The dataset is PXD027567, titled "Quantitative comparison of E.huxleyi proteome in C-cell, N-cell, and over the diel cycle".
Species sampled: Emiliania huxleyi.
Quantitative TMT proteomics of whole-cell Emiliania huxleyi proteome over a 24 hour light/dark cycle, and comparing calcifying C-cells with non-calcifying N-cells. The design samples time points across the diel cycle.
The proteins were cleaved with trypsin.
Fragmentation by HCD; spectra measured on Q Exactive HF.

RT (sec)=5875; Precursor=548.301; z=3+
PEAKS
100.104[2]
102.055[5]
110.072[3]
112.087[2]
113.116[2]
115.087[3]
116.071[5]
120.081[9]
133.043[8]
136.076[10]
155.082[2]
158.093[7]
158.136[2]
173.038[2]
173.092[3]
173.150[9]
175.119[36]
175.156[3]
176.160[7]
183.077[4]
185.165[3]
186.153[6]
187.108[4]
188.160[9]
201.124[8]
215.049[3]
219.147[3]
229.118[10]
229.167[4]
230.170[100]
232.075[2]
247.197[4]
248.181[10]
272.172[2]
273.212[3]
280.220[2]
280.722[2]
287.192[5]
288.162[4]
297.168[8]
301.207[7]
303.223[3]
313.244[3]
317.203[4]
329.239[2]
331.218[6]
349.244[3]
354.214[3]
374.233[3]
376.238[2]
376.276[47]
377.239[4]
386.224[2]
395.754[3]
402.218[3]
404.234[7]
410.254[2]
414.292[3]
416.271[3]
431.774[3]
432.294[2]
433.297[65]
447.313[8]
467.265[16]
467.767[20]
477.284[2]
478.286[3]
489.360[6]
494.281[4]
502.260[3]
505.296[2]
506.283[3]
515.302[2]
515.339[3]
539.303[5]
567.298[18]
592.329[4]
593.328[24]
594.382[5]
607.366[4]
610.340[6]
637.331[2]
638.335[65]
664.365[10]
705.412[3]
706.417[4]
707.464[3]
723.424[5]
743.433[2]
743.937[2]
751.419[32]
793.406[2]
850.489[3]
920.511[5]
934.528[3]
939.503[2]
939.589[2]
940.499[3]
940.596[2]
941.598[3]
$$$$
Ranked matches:
- (+229.16)-SSYAIVEAC(+57.02)GK(+229.16)	0.99
Mods: a TMT 6/10/11-plex tag on the N-terminus, carbamidomethylation on C9 and a TMT 6/10/11-plex tag on K11
Molecular formula: C66[13C]8H121N15[15N]2O22S
Share of listed intensity explained: 55%
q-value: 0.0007
Protein: Large ribosomal subunit protein bL21c (rpl21, Q4G3E8)
Taxon: Emiliania huxleyi
What each peak is: 102.055 -> imm. E, 133.043 -> imm. C(cam), 136.076 -> imm. Y, 230.170 -> tag ion, 297.168 -> y3++, 317.203 -> b1, 376.238 -> a2, 376.276 -> y1, 386.224 -> b2-H2O, 404.234 -> b2, 416.271 -> y2-NH3, 433.297 -> y2, 494.281 -> y7-H2O++, 539.303 -> a3, 567.298 -> b3, 593.328 -> y3, 610.340 -> a4, 638.335 -> b4, 664.365 -> y4, 723.424 -> a5, 751.419 -> b5, 793.406 -> y5, 850.489 -> b6